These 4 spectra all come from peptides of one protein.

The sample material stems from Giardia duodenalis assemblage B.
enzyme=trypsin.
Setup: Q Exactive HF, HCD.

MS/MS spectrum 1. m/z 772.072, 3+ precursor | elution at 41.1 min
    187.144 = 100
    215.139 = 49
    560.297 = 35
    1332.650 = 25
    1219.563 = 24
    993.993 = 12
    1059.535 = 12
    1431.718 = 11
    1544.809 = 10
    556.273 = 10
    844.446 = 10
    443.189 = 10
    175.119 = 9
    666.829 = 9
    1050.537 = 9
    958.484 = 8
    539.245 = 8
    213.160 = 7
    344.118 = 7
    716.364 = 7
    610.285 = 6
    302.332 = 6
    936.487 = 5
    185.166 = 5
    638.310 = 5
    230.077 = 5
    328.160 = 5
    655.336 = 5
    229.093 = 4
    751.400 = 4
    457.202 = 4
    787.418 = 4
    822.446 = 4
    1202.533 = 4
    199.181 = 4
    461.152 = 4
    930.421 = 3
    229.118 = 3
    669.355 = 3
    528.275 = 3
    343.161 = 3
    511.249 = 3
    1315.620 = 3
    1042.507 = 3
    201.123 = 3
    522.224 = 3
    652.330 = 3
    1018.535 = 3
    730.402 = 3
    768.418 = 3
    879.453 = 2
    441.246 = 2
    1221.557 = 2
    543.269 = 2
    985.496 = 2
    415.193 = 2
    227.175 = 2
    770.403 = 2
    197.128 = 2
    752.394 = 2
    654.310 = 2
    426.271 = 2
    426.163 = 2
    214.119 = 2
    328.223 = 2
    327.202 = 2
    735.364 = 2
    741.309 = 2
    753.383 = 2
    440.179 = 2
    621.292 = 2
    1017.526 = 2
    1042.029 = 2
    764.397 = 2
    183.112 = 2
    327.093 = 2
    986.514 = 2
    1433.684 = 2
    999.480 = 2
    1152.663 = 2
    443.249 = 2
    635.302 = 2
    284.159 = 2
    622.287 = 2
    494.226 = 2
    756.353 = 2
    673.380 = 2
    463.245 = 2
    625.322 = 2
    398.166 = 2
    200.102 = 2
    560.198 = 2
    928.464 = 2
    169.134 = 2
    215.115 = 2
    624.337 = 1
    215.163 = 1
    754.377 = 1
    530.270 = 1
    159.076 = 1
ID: TLIDNNVLVIC[+57.0215]TNGGGIPC[+57.0215]KR
Assignment confidence: secure, 99%
Fragment matches: 175.119 (y1); 185.166 (int. VL-CO); 187.144 (a2); 197.128 (b2-H2O); 199.181 (int. LI-CO); 201.123 (int. ID-CO); 213.160 (int. VL); 214.119 (int. NV); 215.139 (b2); 227.175 (int. LI); 229.093 (int. NN); 229.118 (int. ID); 230.077 (int. DN); 327.202 (int. NVL); 328.160 (int. NNV); 328.223 (b3); 343.161 (int. IDN); 344.118 (int. DNN); 426.271 (int. NVLV); 441.246 (int. NNVL); 443.189 (int. DNNV); 443.249 (b4); 457.202 (int. IDNN); 463.245 (y3); 530.270 (y10++); 543.269 (y4-NH3); 560.297 (y4); 610.285 (y11++); 654.310 (b6-NH3); 666.829 (y12++); 673.380 (y5); 716.364 (y13++); 730.402 (y6); 752.394 (b7-H2O); 753.383 (b7-NH3); 764.397 (y14-NH3++); 770.403 (b7); 787.418 (y7); 822.446 (y15++); 844.446 (y8); 879.453 (y16++); 936.487 (y17++); 958.484 (y9); 993.993 (y18++); 1042.029 (y19-NH3++); 1042.507 (y10-NH3); 1050.537 (y19++); 1059.535 (y10); 1202.533 (y11-NH3); 1219.563 (y11); 1315.620 (y12-NH3); 1332.650 (y12); 1431.718 (y13); 1544.809 (y14)

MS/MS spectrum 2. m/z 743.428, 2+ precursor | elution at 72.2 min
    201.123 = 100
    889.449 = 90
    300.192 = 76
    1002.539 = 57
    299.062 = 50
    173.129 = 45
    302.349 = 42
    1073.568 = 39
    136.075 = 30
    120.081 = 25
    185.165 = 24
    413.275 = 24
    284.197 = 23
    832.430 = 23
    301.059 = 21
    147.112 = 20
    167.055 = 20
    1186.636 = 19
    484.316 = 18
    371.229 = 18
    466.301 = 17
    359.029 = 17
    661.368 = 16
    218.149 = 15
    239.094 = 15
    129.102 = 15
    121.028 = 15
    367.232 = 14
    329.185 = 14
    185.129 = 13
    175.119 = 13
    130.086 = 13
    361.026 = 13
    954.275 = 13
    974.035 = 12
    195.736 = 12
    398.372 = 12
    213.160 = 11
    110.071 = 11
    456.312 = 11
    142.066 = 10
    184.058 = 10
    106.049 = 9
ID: TVVIALGGNAMLQAK
Assignment confidence: secure, 99%
Fragment matches: 129.102 (y1-H2O); 130.086 (y1-NH3); 147.112 (y1); 173.129 (a2); 185.129 (int. IA); 185.165 (int. VI-CO); 201.123 (b2); 213.160 (int. VI); 218.149 (y2); 284.197 (int. VIA); 300.192 (b3); 329.185 (y3-NH3); 413.275 (b4); 466.301 (b5-H2O); 484.316 (b5); 661.368 (y6); 832.430 (y8); 889.449 (y9); 1002.539 (y10); 1073.568 (y11)

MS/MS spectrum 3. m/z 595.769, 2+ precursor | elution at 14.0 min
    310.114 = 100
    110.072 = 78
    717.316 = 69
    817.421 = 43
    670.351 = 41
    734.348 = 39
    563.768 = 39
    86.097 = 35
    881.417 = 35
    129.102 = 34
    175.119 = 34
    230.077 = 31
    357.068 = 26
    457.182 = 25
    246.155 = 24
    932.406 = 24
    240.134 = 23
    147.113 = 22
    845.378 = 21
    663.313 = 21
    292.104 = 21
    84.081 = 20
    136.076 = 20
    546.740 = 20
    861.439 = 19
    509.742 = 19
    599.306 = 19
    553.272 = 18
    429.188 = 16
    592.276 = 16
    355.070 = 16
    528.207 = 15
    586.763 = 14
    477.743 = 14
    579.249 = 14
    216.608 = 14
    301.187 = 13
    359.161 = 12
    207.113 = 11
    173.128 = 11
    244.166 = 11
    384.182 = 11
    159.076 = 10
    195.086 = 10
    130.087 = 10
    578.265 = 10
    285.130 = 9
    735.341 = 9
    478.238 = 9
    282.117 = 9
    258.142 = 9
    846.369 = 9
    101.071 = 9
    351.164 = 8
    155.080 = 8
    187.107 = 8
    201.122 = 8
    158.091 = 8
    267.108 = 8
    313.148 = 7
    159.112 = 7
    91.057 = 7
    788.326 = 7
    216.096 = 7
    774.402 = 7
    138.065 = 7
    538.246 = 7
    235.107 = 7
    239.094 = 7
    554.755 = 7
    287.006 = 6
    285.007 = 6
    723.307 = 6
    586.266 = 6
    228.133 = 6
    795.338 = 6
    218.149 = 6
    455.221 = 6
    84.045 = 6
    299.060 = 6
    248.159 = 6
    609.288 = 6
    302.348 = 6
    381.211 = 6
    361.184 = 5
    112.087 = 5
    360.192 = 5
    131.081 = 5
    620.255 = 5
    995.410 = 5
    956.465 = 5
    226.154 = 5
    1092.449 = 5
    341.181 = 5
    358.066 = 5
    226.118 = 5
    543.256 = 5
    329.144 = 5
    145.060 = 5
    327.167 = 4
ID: DGHFAAGSM[+15.9949]GPK
Assignment confidence: secure, 99%
Fragment matches: 84.081 (K-NH3 immonium); 110.072 (H immonium); 129.102 (y1-H2O); 130.087 (y1-NH3); 145.060 (a2); 147.113 (y1); 216.096 (int. AGS); 226.154 (y2-H2O); 244.166 (y2); 282.117 (a3); 292.104 (b3-H2O); 301.187 (y3); 310.114 (b3); 359.161 (y8-NH3++); 429.188 (a4); 457.182 (b4); 477.743 (y10-CH4SO++); 509.742 (y10++); 538.246 (y11++); 563.768 (precursor-CH4SO++); 586.763 (precursor-H2O++); 592.276 (y6); 663.313 (y7); 670.351 (y8-CH4SO); 717.316 (y8-NH3); 734.348 (y8); 817.421 (y9-CH4SO); 881.417 (y9)
Probably co-isolated: ASVSGAPSGDDAR/2 at m/z 595.27, with 159.076 (b2); 175.119 (y1); 246.155 (y2); 258.142 (b3); 361.184 (y3); 845.378 (y9); 932.406 (y10)

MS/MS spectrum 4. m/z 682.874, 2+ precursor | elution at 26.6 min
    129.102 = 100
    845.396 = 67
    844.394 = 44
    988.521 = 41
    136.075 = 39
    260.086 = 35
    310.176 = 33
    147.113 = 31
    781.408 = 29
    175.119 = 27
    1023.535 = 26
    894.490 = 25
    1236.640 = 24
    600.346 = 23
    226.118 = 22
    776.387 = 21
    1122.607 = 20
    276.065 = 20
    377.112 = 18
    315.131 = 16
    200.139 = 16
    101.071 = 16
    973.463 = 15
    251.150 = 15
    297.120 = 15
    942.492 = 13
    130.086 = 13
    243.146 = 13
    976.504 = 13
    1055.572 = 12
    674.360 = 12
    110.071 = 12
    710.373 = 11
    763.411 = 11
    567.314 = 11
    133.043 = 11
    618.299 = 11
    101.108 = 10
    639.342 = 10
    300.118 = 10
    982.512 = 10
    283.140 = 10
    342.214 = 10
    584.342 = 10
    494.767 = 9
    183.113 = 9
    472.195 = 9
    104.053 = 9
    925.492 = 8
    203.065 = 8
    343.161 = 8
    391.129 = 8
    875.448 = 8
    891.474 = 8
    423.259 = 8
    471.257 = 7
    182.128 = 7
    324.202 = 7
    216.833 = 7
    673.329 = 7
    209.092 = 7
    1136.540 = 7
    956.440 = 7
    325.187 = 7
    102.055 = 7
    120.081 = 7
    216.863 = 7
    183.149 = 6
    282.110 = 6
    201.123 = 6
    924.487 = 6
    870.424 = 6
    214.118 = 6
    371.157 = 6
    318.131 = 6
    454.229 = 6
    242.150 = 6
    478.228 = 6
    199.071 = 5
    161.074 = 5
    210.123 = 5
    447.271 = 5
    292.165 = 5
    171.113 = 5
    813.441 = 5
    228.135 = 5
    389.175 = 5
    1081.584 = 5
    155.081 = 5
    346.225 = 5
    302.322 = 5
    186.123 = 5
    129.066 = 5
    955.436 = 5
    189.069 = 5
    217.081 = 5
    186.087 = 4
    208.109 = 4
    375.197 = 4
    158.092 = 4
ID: KNVEIAASEIYK
Assignment confidence: secure, 99%
Fragment matches: 101.108 (a1); 102.055 (E immonium); 129.102 (y1-H2O); 130.086 (y1-NH3); 136.075 (Y immonium); 147.113 (y1); 226.118 (b2-NH3); 243.146 (b2); 292.165 (y2-H2O); 310.176 (y2); 324.202 (b3-H2O); 325.187 (b3-NH3); 342.214 (b3); 343.161 (int. NVE); 423.259 (y3); 454.229 (b4-NH3); 471.257 (b4); 567.314 (b5-NH3); 584.342 (b5); 639.342 (y5); 674.360 (precursor-NH3++); 710.373 (y6); 781.408 (y7); 813.441 (b8); 894.490 (y8); 924.487 (b9-H2O); 942.492 (b9); 1023.535 (y9); 1055.572 (b10); 1122.607 (y10); 1236.640 (y11)
Probably co-isolated: SDGMQPEGWAER/2 at m/z 681.79, with 175.119 (y1); 203.065 (b2); 260.086 (b3); 375.197 (y3); 391.129 (b4); 618.299 (y5); 844.394 (y7)

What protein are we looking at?
Carbamate kinase (QR46_2054, A0A132NV88).

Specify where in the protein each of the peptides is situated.
TVVIALGGNAMLQAK (47-61), KNVEIAASEIYK (71-82), TLIDNNVLVICTNGGGIPCKR (223-243), DGHFAAGSMGPK (308-319).

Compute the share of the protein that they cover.
The peptides include 60 of the 357 residues of the protein (17%).